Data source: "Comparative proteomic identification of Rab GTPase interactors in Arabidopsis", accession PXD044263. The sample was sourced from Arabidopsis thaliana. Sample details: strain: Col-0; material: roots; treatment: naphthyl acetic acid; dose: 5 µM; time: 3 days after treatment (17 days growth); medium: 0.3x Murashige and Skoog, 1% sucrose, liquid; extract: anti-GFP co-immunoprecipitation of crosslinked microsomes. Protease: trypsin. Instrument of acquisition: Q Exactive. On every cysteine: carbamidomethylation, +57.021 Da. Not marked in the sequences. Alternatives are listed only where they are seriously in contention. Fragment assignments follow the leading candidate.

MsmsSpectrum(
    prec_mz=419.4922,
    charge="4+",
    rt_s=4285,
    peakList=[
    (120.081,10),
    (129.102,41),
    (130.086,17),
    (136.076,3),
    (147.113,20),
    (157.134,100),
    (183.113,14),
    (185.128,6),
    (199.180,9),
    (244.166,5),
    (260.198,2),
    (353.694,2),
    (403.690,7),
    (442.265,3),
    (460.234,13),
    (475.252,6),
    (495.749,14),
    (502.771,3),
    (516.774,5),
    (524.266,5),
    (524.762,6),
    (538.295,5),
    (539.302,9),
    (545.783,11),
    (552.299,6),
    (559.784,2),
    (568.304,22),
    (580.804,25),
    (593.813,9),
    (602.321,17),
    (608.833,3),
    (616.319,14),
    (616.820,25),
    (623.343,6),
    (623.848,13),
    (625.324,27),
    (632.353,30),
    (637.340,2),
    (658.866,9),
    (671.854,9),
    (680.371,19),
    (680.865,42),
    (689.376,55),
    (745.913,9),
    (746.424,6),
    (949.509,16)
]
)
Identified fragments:
157.134	a2
689.376	y12^2+
680.865	y12-17^2+
129.102	y1-18
632.353	y11^2+
147.113	y1
680.371	y12-18^2+
130.086	y1-17
949.509	y8
495.749	b9^2+
623.848	y11-17^2+
745.913	y13^2+
539.302	y9^2+
185.128	b2
475.252	y8^2+
623.343	y11-18^2+
552.299	b10^2+
442.265	y4-17
608.833	b11^2+
260.198	y2
Peptide call: AILNSVKPELLQALK and a calcium ion in place of two protons (+37.947 Da), position not fixed by the fragments
Conf.: 90%
Could also be: none
Taxon: Arabidopsis thaliana